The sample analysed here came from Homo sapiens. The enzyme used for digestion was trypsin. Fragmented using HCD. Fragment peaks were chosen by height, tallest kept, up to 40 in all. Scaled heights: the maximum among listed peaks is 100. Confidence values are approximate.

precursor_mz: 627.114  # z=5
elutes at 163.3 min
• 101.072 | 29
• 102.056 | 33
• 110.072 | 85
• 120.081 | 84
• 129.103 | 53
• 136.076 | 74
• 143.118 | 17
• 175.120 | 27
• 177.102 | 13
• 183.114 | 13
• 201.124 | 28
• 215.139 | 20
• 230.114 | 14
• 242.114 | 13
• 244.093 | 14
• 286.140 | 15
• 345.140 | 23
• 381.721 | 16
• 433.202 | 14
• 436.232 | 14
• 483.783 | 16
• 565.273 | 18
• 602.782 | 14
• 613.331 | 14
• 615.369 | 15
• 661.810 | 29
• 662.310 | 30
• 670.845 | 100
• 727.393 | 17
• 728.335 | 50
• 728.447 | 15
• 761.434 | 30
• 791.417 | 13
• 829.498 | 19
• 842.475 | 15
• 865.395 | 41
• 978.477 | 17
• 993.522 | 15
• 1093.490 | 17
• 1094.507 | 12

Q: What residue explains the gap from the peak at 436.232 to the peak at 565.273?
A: The difference is 129.041, which corresponds to glutamate (E), residue mass 129.043.

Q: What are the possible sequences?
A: LRTMLITHMQDLQEVTQDLHYENFR, very high, 99%

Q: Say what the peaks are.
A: 101.072 [imm Q], 102.056 [imm E], 110.072 [imm H], 120.081 [imm F], 136.076 [imm Y], 175.120 [y1], 183.114 [internal VT-H2O], 201.124 [internal VT], 215.139 [internal IT], 230.114 [internal TQ], 244.093 [internal QD], 345.140 [internal TQD], 433.202 [y6++], 436.232 [y3], 483.783 [b8++], 565.273 [y4], 613.331 [b10++], 615.369 [b5], 661.810 [y10++], 662.310 [y10++ isotope], 670.845 [b11++], 727.393 [b12++], 728.335 [y5], 728.447 [b6], 791.417 [b13++], 829.498 [b7], 865.395 [y6], 978.477 [y7]

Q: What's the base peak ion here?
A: The identity of the m/z 670.845 peak is b11++: the first 11 residues (LRTMLITHMQD), charge 2+.